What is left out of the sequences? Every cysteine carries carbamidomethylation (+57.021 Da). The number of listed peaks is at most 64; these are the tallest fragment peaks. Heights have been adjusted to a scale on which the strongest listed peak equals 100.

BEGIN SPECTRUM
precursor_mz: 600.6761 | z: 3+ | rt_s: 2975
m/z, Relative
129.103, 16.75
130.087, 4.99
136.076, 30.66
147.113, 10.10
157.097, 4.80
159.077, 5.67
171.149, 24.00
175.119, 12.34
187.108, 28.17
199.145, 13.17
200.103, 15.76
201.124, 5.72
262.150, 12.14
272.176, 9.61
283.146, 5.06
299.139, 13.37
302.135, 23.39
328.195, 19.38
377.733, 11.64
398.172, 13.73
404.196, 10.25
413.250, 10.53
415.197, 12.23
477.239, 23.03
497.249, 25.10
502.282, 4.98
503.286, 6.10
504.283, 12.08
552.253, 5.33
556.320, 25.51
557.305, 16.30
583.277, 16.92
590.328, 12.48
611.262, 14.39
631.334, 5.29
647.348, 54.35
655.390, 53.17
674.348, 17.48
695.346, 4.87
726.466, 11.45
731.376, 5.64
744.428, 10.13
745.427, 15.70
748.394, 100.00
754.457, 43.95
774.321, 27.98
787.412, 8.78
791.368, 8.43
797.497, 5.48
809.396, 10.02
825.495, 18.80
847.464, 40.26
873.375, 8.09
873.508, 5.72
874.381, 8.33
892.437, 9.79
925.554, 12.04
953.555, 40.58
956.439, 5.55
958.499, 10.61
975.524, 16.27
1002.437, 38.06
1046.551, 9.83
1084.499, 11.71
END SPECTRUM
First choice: RISQAVVAQVTGISQSR - 99%
Modifications: none | Molecular formula: C75H134N26O25 | Monoisotopic mass: 1799.0013 Da | Precursor mass error: +2.8 ppm | Matched intensity: 56% | Source protein: Homeobox-containing protein 1 (HMBOX1, Q6NT76) | Position in protein: 185-201 | Taxon: Homo sapiens | Neutral mass: 1799.006 Da
Peak annotations:
* 159.077 = internal TG
* 171.149 = internal VV-CO
* 175.119 = y1+
* 199.145 = internal VV
* 200.103 = internal QA
* 201.124 = internal IS
* 262.150 = y2+
* 328.195 = b6++
* 377.733 = b7++
* 413.250 = b8++
* 477.239 = y4+
* 556.320 = b5+
* 590.328 = y5+
* 647.348 = y6+
* 655.390 = b6+
* 726.466 = a7+
* 731.376 = y7-NH3+
* 748.394 = y7+
* 754.457 = b7+
* 797.497 = a8+
* 825.495 = b8+
* 847.464 = y8+
* 925.554 = a9+
* 953.555 = b9+
* 958.499 = y9-NH3+
* 975.524 = y9+
* 1046.551 = y10+

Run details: The sample was obtained from Homo sapiens. Sample conditions: strain: U2OS; treatment: hydroxyurea; time: 24 h; extract: His10-SUMO-2 conjugate purification (denaturing). The protease used was trypsin. These are HCD spectra.